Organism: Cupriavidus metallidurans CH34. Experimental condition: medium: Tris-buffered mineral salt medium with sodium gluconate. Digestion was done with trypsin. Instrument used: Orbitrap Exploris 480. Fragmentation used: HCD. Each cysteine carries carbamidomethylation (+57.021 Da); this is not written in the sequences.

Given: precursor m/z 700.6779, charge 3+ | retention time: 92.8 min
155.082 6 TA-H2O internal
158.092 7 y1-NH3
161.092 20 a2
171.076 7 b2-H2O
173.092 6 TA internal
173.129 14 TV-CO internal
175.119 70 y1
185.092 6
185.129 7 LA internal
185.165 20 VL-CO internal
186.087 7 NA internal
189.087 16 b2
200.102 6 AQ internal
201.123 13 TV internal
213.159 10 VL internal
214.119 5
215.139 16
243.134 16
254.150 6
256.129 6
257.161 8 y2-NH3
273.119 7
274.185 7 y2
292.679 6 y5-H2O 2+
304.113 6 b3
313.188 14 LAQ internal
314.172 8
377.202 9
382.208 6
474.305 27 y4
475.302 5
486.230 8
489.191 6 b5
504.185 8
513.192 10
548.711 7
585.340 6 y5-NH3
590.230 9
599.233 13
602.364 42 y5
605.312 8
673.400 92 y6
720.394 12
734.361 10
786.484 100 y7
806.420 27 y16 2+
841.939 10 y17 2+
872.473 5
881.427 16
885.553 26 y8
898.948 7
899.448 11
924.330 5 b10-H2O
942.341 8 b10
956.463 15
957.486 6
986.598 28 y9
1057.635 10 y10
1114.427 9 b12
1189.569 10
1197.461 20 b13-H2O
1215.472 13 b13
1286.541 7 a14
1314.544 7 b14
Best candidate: TSDNAGDGTTTATVLAQSIVR with a sodium ion in place of a proton (+21.982 Da); the site is not settled
Estimated confidence: highly likely, 90%
Protein: Chaperonin GroEL (groEL, Q1LQS4)
Position in protein: 81-101